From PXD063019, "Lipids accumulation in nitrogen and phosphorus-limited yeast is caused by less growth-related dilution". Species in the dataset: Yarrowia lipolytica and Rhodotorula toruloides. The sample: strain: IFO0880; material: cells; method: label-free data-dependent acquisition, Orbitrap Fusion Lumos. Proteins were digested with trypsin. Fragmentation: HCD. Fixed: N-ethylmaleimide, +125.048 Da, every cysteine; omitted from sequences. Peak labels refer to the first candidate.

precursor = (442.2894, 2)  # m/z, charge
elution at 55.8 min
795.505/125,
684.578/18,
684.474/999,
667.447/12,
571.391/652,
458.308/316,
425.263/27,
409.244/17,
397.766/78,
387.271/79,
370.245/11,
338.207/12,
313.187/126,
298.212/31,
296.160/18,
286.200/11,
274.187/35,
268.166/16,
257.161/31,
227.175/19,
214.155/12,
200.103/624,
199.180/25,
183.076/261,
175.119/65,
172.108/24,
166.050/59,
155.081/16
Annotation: 172.108 -> a2, 175.119 -> y1, 183.076 -> b2-NH3, 199.180 -> internal IL-CO, 200.103 -> b2, 227.175 -> internal IL, 257.161 -> y2-NH3, 274.187 -> y2, 286.200 -> y5++, 296.160 -> b3-NH3, 298.212 -> internal ILA, 313.187 -> b3, 370.245 -> y3-NH3, 387.271 -> y3, 409.244 -> b4-NH3, 458.308 -> y4, 571.391 -> y5, 667.447 -> y6-NH3, 684.474 -> y6, 795.505 -> y7-NH3
Peptide call: AQILAIVR (0.99)
Elemental formula: C40H74N12O10
Error: -0.9 ppm
Bonds covered: 6 of 7